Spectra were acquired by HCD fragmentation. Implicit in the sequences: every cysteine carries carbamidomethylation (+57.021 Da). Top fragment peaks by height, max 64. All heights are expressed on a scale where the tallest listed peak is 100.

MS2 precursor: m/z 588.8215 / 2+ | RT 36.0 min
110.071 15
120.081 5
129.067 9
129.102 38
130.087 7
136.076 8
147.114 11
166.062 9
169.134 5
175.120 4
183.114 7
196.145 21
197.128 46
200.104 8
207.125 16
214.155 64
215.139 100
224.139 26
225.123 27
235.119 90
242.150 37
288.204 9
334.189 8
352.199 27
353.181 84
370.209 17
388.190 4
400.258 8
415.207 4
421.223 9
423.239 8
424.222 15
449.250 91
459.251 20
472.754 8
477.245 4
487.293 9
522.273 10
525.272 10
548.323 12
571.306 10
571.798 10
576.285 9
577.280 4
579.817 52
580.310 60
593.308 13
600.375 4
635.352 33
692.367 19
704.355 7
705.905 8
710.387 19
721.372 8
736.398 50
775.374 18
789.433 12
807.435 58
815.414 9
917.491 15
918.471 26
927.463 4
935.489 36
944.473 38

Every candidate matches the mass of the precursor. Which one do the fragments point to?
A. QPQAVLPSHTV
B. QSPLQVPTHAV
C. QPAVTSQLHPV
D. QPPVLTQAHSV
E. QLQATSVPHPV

Answer: E, QLQATSVPHPV. The counts of b and y ions that match are 0 for A, 0 for B, 2 for C, 0 for D and 10 for E.

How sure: 0.99
Marked peaks: imm. H 110.07; y2-H2O 197.13; internal QA 200.10; internal PH-CO 207.13; a2 214.16; y2 215.14; b2-H2O 224.14; b2-NH3 225.12; internal PH 235.12; b2 242.15; y3-H2O 334.19; y3 352.20; b3-NH3 353.18; b3 370.21; internal SVPH 421.22; b4-H2O 423.24; b4-NH3 424.22; y4 449.25; y9-H2O 2+ 459.25; b9-H2O 2+ 472.75; b5-NH3 525.27; y5 548.32; p-H2O 2+ 579.82; p-NH3 2+ 580.31; y6 635.35; b7-H2O 710.39; y7 736.40; y8-H2O 789.43; y8 807.44; y9-H2O 917.49; y9-NH3 918.47; y9 935.49